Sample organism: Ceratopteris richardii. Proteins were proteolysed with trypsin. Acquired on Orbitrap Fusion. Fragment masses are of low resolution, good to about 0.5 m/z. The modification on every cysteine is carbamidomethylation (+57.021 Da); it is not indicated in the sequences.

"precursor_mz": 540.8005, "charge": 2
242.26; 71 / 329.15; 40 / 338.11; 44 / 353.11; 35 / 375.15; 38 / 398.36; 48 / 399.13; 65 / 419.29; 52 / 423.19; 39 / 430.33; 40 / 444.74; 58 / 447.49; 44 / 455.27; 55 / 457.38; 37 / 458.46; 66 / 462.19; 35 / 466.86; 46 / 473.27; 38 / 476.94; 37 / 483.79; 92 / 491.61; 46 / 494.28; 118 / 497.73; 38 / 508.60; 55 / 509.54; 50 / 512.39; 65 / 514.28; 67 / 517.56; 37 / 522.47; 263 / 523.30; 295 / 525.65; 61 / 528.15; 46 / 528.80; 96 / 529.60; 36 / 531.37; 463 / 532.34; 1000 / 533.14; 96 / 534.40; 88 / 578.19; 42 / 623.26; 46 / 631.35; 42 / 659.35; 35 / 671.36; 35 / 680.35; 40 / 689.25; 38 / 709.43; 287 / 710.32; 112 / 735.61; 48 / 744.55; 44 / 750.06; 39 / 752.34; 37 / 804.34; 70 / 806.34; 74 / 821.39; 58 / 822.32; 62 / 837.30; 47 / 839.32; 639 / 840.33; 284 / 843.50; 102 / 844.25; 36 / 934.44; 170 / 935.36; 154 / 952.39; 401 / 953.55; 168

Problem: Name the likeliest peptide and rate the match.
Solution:
1) KISEEAYIK	0.99

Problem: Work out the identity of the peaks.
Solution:
| m/z | ion |
|---|---|
| 839.32 | y7+ |
| 531.37 | p-H2O++ |
| 952.39 | y8+ |
| 840.33 | y7+ 13C |
| 934.44 | b8+ |
| 953.55 | y8+ 13C |
| 494.28 | y4+ |
| 804.34 | b7-NH3+ |
| 822.32 | y7-NH3+ |
| 623.26 | y5+ |
| 329.15 | b3+ |
| 423.19 | y3+ |
| 752.34 | y6+ |